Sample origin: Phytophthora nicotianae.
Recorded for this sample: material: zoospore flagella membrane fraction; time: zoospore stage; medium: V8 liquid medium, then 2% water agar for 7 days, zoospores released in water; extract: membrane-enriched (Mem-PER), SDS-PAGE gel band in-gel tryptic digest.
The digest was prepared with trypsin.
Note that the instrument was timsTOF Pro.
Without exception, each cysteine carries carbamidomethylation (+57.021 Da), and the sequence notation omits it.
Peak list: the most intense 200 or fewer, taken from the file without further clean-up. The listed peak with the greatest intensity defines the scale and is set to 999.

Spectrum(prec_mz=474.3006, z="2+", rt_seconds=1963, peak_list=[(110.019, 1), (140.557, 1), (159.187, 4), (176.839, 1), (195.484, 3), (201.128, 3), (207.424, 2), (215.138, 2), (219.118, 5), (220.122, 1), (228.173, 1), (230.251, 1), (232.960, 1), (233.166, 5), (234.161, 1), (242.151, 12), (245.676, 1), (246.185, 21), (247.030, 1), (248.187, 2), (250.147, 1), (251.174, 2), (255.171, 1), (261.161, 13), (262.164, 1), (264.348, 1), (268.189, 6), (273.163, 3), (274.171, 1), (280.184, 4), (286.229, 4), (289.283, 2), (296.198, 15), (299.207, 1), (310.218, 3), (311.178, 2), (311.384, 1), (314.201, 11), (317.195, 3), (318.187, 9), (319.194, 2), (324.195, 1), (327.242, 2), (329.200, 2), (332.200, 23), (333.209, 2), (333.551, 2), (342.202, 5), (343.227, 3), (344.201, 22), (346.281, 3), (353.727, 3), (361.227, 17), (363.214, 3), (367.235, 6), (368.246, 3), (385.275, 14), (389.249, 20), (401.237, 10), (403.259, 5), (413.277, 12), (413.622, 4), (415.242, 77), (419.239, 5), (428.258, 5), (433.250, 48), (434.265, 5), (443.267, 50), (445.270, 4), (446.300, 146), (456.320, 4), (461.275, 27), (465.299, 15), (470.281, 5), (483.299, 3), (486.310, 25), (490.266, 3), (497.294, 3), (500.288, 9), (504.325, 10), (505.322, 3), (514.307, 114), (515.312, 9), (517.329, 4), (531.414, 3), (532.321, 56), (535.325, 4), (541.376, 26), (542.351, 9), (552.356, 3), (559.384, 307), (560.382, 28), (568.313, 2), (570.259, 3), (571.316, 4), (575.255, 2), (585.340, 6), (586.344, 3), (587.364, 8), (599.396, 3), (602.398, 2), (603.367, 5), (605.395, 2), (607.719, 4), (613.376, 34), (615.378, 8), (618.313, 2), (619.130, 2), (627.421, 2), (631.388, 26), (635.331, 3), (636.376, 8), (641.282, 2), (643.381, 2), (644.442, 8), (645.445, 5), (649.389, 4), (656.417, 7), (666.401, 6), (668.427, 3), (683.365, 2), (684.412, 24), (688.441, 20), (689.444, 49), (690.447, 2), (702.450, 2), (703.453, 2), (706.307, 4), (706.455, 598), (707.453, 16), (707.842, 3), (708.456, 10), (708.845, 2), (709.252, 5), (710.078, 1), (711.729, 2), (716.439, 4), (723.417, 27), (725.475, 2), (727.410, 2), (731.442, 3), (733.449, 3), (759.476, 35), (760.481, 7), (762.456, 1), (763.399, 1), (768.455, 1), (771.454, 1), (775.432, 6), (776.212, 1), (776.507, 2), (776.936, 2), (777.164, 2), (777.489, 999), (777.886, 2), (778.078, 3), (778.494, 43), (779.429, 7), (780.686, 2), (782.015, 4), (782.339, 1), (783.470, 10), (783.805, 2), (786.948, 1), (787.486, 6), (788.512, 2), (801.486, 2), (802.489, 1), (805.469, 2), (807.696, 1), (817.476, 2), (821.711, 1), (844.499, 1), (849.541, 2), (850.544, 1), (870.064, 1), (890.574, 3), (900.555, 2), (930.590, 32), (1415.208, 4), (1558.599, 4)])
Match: GLAFLTVVK [0.99]
Theoretical neutral mass: 946.5852 Da
Explained intensity: 72%
Bond coverage: 7 of 8
Order taken from the database: T6-V7
Assignments:
246.185 y2 +VK
446.300 y4 +TV
559.384 y5 +L
706.455 y6 +F
353.727 y6²⁺
777.489 y7 +A
389.249 y7²⁺
890.574 y8 +L
242.151 b3 +GLA
801.486 b8
228.173 y2-H2O
327.242 y3-H2O
215.138 y4-NH3²⁺
541.376 y5-H2O
688.441 y6-H2O
759.476 y7-H2O
585.340 b6-H2O
684.412 b7-H2O
465.299 precursor-H2O²⁺
233.166 internal FL-CO
261.161 internal FL
332.200 internal LAF
413.277 internal LTVV
433.250 internal AFLT
461.275 internal FLTV
262.164 internal FL M+1
560.382 y5 M+1
586.344 b6-H2O M+1
707.453 y6 M+1
708.456 y6 M+2
760.481 y7-H2O M+1
778.494 y7 M+1
802.489 b8 M+1